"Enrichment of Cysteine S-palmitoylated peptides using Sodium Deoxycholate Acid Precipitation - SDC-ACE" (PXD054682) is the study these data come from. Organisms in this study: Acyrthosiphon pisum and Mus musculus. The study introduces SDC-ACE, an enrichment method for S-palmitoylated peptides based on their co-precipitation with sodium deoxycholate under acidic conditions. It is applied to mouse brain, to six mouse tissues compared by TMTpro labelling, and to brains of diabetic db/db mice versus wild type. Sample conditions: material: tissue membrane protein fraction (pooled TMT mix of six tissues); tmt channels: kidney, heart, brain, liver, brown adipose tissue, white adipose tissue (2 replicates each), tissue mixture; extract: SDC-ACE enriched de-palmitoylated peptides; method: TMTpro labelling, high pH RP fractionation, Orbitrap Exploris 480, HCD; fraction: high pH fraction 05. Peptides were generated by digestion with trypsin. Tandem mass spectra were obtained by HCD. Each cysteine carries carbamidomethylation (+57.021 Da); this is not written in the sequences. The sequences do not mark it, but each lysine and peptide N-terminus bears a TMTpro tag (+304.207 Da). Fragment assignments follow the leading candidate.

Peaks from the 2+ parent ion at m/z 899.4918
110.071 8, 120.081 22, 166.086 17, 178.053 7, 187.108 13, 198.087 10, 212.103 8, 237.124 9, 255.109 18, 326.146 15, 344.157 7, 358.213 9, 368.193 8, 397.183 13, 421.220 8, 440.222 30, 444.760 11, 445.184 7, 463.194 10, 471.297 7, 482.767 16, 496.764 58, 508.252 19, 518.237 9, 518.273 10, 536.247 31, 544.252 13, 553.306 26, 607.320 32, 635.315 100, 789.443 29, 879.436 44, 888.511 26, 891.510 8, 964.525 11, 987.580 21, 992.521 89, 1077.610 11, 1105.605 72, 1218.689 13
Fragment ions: 166.086 -> y1 +F; 789.443 -> b5; 888.511 -> b6 +V; 987.580 -> b7 +V; 120.081 -> imm(F)
Assignment: LNAGEVVIGDGGFVF
Probability: 80%
Measured neutral mass: 1796.969 Da